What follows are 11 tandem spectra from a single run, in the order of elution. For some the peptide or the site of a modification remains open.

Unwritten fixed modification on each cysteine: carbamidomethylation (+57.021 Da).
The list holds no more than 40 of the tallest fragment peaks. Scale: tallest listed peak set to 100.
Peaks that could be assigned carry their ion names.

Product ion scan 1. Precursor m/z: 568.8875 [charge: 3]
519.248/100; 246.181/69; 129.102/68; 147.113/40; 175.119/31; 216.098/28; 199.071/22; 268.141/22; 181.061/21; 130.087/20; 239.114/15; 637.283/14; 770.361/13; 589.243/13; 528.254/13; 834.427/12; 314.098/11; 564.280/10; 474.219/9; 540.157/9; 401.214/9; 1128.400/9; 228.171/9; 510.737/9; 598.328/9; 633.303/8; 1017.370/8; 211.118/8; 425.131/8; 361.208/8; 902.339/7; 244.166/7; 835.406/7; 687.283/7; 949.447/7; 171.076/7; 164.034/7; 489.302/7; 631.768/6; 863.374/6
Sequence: unknown

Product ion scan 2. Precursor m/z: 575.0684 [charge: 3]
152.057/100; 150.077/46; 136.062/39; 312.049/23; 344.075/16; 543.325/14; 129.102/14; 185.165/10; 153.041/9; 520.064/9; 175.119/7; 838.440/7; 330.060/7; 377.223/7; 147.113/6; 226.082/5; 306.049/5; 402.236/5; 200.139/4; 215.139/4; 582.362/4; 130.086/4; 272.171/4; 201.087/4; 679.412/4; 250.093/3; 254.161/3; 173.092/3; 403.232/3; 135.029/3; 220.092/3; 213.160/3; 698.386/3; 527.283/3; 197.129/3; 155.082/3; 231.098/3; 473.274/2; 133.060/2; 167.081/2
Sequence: no reliable match

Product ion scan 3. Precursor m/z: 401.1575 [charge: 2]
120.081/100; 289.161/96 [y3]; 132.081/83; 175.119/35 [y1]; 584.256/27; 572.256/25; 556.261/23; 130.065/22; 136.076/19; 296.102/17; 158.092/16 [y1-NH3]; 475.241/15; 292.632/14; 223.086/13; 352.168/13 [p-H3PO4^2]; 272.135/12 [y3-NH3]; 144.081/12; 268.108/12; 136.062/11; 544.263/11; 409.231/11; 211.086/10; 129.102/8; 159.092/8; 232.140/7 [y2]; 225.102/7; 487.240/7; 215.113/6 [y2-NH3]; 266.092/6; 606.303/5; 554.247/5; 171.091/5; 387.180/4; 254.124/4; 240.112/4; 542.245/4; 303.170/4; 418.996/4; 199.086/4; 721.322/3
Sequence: CS[Phospho]GKGGR
Assignment confidence: 0.45
Other contenders: anything else, probability 0.55

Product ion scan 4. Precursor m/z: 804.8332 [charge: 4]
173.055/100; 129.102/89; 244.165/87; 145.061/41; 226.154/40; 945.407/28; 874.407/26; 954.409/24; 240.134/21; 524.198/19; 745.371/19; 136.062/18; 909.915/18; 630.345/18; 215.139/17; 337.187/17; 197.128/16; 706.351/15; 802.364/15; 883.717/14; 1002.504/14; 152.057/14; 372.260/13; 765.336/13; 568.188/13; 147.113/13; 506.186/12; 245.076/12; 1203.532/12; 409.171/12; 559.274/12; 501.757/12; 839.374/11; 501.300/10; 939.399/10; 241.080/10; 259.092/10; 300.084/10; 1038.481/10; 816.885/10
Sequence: no confident match

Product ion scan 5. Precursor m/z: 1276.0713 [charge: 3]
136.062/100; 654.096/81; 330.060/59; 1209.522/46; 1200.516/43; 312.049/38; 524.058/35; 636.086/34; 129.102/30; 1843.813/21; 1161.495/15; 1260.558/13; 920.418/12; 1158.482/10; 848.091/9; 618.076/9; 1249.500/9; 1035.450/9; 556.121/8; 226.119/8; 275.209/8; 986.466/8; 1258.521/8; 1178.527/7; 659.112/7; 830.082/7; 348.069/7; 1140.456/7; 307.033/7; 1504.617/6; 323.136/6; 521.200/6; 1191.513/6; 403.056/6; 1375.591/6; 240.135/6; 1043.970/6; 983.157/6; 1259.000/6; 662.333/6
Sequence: no reliable match

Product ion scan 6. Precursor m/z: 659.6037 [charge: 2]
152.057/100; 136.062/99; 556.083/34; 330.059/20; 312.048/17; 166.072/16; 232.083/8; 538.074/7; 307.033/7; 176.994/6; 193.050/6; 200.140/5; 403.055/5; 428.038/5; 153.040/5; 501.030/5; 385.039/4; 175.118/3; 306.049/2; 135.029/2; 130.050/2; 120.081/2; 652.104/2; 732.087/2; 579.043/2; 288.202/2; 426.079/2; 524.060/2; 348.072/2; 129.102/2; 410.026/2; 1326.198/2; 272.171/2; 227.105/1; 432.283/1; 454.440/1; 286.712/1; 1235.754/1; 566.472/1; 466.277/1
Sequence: no confident match

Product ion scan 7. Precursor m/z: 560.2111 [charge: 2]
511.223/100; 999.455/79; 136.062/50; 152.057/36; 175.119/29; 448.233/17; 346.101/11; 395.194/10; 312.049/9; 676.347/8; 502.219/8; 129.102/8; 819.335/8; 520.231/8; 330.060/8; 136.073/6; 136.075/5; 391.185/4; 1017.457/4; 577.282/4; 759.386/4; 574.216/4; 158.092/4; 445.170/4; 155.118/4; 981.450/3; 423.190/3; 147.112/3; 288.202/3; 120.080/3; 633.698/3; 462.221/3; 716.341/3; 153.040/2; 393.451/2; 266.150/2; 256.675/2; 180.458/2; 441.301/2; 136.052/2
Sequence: unassigned

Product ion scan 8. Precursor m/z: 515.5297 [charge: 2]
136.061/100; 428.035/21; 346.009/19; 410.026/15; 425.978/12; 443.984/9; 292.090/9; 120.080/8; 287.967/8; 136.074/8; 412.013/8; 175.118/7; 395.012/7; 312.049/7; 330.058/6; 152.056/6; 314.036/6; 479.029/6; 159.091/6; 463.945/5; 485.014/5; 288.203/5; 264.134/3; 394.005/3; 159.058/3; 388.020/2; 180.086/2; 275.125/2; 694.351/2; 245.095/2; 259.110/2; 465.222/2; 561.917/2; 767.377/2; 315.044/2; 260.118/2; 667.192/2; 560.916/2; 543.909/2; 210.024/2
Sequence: unknown

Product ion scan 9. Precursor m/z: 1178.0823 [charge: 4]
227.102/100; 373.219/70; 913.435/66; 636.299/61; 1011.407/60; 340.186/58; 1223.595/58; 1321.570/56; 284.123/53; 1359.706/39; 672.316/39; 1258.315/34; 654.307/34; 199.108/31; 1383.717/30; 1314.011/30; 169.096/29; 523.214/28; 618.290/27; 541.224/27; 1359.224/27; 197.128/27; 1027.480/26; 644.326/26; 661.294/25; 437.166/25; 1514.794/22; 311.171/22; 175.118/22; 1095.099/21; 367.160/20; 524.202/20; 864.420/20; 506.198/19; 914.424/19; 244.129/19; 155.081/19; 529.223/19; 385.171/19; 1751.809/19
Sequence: unidentified

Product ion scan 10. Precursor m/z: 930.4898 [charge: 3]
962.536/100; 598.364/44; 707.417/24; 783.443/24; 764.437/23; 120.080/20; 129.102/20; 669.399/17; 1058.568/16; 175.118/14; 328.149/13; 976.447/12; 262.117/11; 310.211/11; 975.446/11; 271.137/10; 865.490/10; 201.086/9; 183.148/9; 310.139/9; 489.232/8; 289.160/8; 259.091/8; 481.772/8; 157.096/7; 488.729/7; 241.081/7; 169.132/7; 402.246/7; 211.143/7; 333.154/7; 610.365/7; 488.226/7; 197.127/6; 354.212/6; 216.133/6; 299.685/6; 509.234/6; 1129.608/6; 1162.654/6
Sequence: unassigned

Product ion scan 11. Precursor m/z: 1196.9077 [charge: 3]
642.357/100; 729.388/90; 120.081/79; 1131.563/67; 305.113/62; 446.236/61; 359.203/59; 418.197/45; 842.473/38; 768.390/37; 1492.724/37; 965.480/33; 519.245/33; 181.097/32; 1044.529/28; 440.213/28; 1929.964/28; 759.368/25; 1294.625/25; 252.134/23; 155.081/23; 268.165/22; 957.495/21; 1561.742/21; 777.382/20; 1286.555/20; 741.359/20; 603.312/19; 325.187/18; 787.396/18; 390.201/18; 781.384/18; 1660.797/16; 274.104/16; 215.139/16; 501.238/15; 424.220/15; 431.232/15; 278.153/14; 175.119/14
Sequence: no peptide assigned

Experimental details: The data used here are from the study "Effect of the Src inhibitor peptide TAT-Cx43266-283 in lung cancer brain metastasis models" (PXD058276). The sample material stems from Mus musculus. The study tests whether the Src inhibitor peptide TAT-Cx43266-283 acts against lung cancer brain metastasis, using cancer stem cells from the murine LLC lung cancer line in vitro and as intracranial implants in immunocompetent mice. Phosphoproteomics of cells or brain tumour tissue was used to find signalling pathways changed by the peptide. Experimental condition: extract: phosphopeptides (titanium dioxide enrichment). Proteins were proteolysed with trypsin. Tandem mass spectra were obtained on Q Exactive.